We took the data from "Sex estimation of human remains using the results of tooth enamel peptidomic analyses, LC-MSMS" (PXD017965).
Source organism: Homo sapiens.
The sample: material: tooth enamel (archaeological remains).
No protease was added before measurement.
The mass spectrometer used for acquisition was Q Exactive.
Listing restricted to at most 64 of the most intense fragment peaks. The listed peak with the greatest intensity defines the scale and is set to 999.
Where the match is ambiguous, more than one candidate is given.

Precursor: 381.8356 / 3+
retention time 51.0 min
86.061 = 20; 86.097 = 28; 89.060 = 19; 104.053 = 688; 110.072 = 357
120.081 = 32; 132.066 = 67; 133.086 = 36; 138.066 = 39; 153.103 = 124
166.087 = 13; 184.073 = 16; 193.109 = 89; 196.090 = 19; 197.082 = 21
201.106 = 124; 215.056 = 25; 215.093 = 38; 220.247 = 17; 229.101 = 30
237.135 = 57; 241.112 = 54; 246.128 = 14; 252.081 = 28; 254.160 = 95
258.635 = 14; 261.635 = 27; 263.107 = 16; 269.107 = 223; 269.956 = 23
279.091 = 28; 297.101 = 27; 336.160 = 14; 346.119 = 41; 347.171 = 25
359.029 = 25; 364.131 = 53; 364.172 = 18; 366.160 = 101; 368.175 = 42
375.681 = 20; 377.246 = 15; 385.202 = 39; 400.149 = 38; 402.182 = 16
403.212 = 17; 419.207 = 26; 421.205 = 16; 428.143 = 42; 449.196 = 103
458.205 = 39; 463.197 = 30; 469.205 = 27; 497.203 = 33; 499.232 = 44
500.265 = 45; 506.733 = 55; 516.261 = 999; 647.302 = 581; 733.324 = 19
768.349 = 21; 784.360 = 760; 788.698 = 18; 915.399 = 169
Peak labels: 263.107 (y2 +M(+15.99)P); 419.207 (y3 +R); 516.261 (y4 +P); 258.635 (y4^2); 647.302 (y5 +M); 784.360 (y6 +H); 915.399 (y7 +M); 458.205 (y7^2); 506.733 (y8^2 +P); 229.101 (b2 +MP); 497.203 (b4 +MH); 402.182 (y3-NH3); 499.232 (y4-NH3); 201.106 (a2); 469.205 (a4); 241.112 (internal-MH-CO); 254.160 (internal-PR); 269.107 (internal-MH); 366.160 (internal-PMH); 385.202 (internal-MPR); 400.149 (internal-MHM); 104.053 (immonium M); 110.072 (immonium H)
What it could be: {"MPMHMPRM(+15.99)P": "probable, 95%"}
Modifications: oxidation on M8
Calculated mass: 1142.4857 Da
Precursor error: -0.7 ppm
Matched intensity: 77%
Backbone bonds with an ion: 7 of 8
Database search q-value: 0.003
Species: Homo sapiens
Neutral mass: 1142.485 Da
Order not shown by the fragments: M8-P9